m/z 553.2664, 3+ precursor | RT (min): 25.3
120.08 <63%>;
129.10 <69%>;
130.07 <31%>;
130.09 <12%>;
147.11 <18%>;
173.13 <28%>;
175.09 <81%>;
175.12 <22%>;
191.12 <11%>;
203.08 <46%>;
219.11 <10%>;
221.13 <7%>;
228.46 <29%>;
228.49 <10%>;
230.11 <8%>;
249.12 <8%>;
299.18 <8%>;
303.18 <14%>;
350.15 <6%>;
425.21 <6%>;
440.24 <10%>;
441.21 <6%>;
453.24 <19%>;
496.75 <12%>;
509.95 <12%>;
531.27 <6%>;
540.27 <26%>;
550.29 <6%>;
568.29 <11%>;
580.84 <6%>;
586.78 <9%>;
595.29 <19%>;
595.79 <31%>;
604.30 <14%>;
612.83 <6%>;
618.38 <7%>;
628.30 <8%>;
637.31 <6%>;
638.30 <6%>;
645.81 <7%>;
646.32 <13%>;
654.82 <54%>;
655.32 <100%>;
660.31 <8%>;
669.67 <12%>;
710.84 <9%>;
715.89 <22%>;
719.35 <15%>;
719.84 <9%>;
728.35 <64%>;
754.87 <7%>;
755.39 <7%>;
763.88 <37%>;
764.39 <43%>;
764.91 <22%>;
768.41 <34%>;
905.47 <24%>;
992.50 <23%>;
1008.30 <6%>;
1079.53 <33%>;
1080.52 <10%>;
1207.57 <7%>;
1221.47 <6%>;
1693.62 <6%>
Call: MAFTQSSHLSQHQR
Match confidence: 99%
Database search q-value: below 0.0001
Taxon: Homo sapiens
Observed mass: 1656.777 Da
Peak assignments:
120.08 <63%> [imm. F];
129.10 <69%> [?];
130.07 <31%> [?];
130.09 <12%> [?];
147.11 <18%> [?];
173.13 <28%> [?];
175.09 <81%> [a2];
175.12 <22%> [y1];
191.12 <11%> [int. AF-CO];
203.08 <46%> [b2];
219.11 <10%> [int. AF];
221.13 <7%> [int. FT-CO];
228.46 <29%> [?];
228.49 <10%> [?];
230.11 <8%> [int. TQ];
249.12 <8%> [int. FT];
299.18 <8%> [?];
303.18 <14%> [y2];
350.15 <6%> [b3];
425.21 <6%> [int. SSHL];
440.24 <10%> [y3];
441.21 <6%> [?];
453.24 <19%> [y7^2];
496.75 <12%> [y8^2];
509.95 <12%> [?];
531.27 <6%> [y9-H2O^2];
540.27 <26%> [y9^2];
550.29 <6%> [y4-H2O];
568.29 <11%> [y4];
580.84 <6%> [?];
586.78 <9%> [?];
595.29 <19%> [y10-H2O^2];
595.79 <31%> [y10-NH3^2];
604.30 <14%> [y10^2];
612.83 <6%> [?];
618.38 <7%> [?];
628.30 <8%> [?];
637.31 <6%> [y5-H2O];
638.30 <6%> [y5-NH3];
645.81 <7%> [y11-H2O^2];
646.32 <13%> [y11-NH3^2];
654.82 <54%> [y11^2];
655.32 <100%> [y5];
660.31 <8%> [?];
669.67 <12%> [?];
710.84 <9%> [?];
715.89 <22%> [?];
719.35 <15%> [y12-H2O^2];
719.84 <9%> [y12-NH3^2];
728.35 <64%> [y12^2];
754.87 <7%> [y13-H2O^2];
755.39 <7%> [?];
763.88 <37%> [y13^2];
764.39 <43%> [?];
764.91 <22%> [?];
768.41 <34%> [y6];
905.47 <24%> [y7];
992.50 <23%> [y8];
1008.30 <6%> [?];
1079.53 <33%> [y9];
1080.52 <10%> [?];
1207.57 <7%> [?];
1221.47 <6%> [?];
1693.62 <6%> [?]

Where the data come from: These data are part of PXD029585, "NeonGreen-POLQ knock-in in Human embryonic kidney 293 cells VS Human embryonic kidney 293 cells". The sample was taken from Homo sapiens. The sample: strain: HEK-293T; material: nuclear extract; extract: mNeonGreen-Trap immunoprecipitation. The peptides come from proteins digested with trypsin. Acquisition: HCD on Orbitrap Exploris 480.